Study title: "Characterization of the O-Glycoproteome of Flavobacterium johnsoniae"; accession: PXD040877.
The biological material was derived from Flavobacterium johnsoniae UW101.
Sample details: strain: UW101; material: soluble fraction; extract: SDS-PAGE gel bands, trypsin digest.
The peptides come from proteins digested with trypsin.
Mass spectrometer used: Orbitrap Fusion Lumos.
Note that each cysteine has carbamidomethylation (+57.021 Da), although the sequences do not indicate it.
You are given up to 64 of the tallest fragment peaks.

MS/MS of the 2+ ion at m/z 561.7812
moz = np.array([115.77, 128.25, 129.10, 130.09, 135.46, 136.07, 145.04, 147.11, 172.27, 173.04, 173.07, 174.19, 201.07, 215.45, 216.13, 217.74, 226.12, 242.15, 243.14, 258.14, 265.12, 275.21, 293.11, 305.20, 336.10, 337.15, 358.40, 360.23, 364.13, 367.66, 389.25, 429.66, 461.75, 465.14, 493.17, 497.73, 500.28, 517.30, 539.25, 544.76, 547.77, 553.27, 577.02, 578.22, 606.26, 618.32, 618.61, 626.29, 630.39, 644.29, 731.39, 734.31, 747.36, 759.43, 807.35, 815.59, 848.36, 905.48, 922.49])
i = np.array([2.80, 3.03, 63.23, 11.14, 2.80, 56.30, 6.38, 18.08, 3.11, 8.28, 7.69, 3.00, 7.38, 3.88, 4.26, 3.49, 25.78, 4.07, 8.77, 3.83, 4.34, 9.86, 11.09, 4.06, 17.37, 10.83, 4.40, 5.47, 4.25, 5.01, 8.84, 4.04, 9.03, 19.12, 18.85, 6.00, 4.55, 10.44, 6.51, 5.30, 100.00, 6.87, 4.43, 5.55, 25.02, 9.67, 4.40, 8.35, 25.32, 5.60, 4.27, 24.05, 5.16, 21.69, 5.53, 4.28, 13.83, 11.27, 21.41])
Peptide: no peptide assigned
Precursor neutral mass: 1121.548 Da